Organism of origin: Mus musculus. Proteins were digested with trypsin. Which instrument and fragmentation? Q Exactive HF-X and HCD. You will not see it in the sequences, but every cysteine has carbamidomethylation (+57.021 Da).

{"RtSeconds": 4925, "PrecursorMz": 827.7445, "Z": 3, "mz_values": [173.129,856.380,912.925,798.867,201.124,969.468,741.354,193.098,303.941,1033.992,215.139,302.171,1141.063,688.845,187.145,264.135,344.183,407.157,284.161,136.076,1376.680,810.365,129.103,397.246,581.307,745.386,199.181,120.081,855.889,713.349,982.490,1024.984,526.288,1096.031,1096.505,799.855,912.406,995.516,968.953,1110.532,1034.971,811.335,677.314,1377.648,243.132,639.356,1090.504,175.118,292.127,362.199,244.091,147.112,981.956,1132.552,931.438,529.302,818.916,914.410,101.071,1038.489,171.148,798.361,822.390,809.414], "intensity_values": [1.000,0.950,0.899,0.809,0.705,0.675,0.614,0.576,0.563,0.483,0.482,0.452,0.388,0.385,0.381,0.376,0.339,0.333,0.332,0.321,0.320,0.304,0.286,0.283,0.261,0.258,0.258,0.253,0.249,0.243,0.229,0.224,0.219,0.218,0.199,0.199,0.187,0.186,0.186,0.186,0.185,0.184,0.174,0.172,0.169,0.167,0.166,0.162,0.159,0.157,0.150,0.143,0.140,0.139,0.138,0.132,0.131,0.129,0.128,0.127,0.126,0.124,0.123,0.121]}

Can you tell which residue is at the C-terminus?
Arginine, i.e. R.

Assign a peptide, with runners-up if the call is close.
TVTLELLDN(+0.98)GAGADATKNDGVYSR
Reliability: 0.98
Could also be: nothing close

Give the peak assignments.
[(175.118, "y1 +R"), (581.307, "y5"), (810.365, "y7 +ND"), (677.314, "y13++"), (741.354, "y15++ +GA"), (798.867, "y16++ +N(+0.98)"), (856.380, "y17++ +D"), (912.925, "y18++ +L"), (969.468, "y19++ +L"), (1033.992, "y20++ +E"), (1141.063, "y22++ +TL"), (201.124, "b2 +TV"), (302.171, "b3 +T"), (1024.984, "y20-H2O++"), (1132.552, "y22-NH3++"), (284.161, "b3-H2O"), (397.246, "b4-H2O"), (526.288, "b5-H2O"), (982.490, "b9-H2O"), (173.129, "a2"), (187.145, "int TL-CO"), (215.139, "int TL"), (243.132, "int LE"), (244.091, "int N(+0.98)GA"), (344.183, "int TLE"), (136.076, "immonium Y")]